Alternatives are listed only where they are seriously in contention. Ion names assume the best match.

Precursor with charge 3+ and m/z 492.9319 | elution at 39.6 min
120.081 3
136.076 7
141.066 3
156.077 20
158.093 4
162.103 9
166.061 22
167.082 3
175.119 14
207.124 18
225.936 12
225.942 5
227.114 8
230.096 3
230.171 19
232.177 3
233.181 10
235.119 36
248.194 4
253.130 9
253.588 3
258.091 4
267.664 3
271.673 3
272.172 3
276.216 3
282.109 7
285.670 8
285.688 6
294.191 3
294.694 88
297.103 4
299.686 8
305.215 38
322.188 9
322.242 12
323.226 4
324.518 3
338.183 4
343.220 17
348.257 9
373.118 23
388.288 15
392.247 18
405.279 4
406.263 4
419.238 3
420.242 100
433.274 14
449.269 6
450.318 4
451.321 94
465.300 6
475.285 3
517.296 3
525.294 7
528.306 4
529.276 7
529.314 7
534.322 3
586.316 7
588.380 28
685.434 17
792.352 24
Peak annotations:
ion	m/z
int. PH-CO	207.124
int. PC[Carbamidomethyl]-CO	230.096
int. PH	235.119
int. PC[Carbamidomethyl]	258.091
y2++	294.694
whole tag	305.215
y3++	343.220
int. PC[Carbamidomethyl]D	373.118
a1+	392.247
b1+	420.242
y1+	451.321
b2+	517.296
y6++	529.276
y2+	588.380
y3+	685.434
b4+	792.352
Top hit: [TMTpro]-DPC[Carbamidomethyl]DPHK[TMTpro]
Est. probability: 0.95
Mods: a TMTpro tag on the N-terminus, carbamidomethylation on C3 and a TMTpro tag on K7; Theoretical neutral mass: 1475.7688 Da; Precursor mass error: +3.4 ppm; Bonds covered: 5 of 6; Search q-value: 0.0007

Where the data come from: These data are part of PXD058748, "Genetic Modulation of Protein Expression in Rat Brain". The sample derives from Rattus norvegicus. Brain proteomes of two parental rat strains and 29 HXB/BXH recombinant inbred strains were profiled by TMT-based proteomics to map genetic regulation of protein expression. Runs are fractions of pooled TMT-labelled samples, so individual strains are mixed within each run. Conditions of this sample: material: whole brain. Digestion of the proteins employed trypsin. Spectra were recorded on Orbitrap Fusion using HCD fragmentation.